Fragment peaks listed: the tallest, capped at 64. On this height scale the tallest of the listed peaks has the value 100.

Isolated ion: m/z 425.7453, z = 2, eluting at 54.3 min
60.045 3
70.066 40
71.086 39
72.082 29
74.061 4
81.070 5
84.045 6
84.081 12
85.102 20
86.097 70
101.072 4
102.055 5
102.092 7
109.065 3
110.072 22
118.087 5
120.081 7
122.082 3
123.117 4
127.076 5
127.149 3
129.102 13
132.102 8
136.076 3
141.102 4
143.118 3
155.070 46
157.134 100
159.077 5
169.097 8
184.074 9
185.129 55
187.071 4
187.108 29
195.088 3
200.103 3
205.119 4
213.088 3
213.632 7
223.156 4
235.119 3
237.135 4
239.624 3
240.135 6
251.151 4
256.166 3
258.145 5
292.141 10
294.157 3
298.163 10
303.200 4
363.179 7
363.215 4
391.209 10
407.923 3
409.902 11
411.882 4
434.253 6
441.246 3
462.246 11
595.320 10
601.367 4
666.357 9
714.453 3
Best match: AIAPGHVSV
Confidence: probable, 90%
Modified residues: none; Monoisotopic mass: 849.4709 Da; Cleavages seen: 5 of 8; Source protein: TRAF-type zinc finger domain-containing protein 1 (TRAFD1, O14545); Protein positions: 505-513; Protein's organism: Homo sapiens; Observed mass: 849.476 Da
Labelled peaks: 118.087 y1+, 205.119 y2+, 441.246 y4+, 595.320 y6+, 298.163 y6++, 666.357 y7+, 185.129 b2+, 256.166 b3+, 187.108 y2-H2O+, 157.134 a2+, 141.102 AP-CO internal, 169.097 AP internal, 195.088 GH internal, 237.135 HV internal, 292.141 PGH internal, 294.157 GHV internal, 363.179 APGH internal, 391.209 PGHV internal, 60.045 imm(S), 70.066 imm(P), 72.082 imm(V), 86.097 imm(L/I), 110.072 imm(H)

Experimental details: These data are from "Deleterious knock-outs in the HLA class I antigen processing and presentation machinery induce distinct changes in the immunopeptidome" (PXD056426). Organism: Homo sapiens. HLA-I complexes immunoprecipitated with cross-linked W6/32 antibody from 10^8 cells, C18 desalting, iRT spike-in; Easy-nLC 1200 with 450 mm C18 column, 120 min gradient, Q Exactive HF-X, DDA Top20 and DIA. Recorded for this sample: strain: HAP1; material: cultured cells; extract: HLA class I immunopeptides (W6/32 immunoprecipitation). The peptides under study were measured in the absence of a protease digestion step. Precursor fragmentation: HCD.